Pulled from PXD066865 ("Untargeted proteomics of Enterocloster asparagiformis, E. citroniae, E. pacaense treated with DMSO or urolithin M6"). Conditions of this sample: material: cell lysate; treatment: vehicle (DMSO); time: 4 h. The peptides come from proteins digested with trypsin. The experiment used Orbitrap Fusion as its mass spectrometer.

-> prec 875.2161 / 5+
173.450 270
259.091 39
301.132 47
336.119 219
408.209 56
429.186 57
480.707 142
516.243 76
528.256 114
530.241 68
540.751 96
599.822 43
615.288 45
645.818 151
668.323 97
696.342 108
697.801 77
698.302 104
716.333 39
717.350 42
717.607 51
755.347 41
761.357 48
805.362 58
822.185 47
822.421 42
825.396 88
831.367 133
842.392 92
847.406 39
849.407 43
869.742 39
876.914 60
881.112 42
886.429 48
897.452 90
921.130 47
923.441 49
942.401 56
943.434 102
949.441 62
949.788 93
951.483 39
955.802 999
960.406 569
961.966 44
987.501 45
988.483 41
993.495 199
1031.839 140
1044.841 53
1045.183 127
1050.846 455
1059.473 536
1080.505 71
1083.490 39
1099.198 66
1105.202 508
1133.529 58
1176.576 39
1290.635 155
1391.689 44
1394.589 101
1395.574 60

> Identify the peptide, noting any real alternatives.
YHQVSTDEVYGDLPLDRPELFFTEETPLHTSSPYSSSK
Chance of being right: 99%

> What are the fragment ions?
955.802 -> y25^3 | 960.406 -> b8 | 1059.473 -> b9 | 1105.202 -> y29^3 | 1050.846 -> y28^3 | 336.119 -> int. YGD | 993.495 -> y26^3 | 1290.635 -> y12 | 645.818 -> y12^2 | 480.707 -> b8^2 | 1031.839 -> y27^3 | 831.367 -> b7 | 528.256 -> b4 | 696.342 -> y13^2 | 698.302 -> b12^2 M+1 | 943.434 -> y9 | 1394.589 -> b12 | 668.323 -> y6 | 540.751 -> y10^2 | 842.392 -> y8 | 825.396 -> y15^2 | 697.801 -> b12^2 | 1080.505 -> y10 | 530.241 -> b9^2 | 949.441 -> y17^2 | 429.186 -> b3 | 408.209 -> y4 | 942.401 -> b8-H2O | 923.441 -> y24^3 | 301.132 -> b2 | 615.288 -> b5 | 1391.689 -> y13 | 755.347 -> y7 | 259.091 -> int. EE | 847.406 -> y22^3 | 716.333 -> b6

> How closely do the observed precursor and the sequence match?
theoretical_mz=875.2172; error=-1.2 ppm.

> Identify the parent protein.
dTDP-glucose 4,6-dehydratase (rfbB, C0CU74, [Clostridium] asparagiforme), residues 120 to 157.